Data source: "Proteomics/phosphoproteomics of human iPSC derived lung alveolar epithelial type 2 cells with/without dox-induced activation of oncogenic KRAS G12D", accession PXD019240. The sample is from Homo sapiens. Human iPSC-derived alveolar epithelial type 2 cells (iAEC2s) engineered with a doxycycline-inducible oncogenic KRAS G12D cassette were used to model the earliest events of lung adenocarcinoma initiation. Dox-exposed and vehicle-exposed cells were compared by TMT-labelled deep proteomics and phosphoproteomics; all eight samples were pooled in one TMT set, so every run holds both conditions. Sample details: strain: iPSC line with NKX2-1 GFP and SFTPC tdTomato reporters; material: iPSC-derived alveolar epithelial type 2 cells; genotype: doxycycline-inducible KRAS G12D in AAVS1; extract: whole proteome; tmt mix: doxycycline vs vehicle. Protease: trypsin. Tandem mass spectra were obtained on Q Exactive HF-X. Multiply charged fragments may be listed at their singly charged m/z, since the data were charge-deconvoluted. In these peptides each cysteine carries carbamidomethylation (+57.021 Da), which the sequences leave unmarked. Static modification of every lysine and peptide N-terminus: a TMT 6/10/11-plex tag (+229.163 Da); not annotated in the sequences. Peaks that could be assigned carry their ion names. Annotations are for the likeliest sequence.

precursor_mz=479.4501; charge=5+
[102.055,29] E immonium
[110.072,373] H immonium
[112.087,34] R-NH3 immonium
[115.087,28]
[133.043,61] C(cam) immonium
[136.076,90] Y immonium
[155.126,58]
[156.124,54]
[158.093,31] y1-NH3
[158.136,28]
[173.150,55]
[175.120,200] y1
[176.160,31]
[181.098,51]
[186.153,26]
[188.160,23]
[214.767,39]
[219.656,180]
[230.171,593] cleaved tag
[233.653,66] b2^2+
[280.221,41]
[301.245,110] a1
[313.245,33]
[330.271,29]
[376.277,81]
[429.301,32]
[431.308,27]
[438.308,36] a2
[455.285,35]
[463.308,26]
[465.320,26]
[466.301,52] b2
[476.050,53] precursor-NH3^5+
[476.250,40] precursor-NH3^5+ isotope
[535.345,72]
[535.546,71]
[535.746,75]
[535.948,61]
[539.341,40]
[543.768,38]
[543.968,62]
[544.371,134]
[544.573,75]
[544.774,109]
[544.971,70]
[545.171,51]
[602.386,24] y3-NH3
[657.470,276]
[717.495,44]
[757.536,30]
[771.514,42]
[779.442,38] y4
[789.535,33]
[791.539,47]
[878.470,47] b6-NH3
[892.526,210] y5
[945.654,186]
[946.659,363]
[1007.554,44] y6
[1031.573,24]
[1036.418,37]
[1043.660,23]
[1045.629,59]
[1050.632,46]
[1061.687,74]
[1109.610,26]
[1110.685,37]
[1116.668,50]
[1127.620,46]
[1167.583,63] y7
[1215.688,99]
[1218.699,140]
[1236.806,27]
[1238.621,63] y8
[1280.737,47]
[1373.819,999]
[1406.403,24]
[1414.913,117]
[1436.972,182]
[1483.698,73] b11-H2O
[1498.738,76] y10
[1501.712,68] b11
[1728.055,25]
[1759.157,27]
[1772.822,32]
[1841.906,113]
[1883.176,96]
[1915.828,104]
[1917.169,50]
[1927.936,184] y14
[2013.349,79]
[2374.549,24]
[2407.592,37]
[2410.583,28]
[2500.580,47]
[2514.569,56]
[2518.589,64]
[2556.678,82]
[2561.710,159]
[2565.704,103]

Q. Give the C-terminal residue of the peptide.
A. Arginine (R)

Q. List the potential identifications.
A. VHSGERPYACDLCSKR
Chance of being right: 99%

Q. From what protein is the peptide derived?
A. Zinc finger protein 689 (ZNF689, Q96CS4), residues 422 to 437.

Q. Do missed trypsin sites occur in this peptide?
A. The peptide has 1, after K15.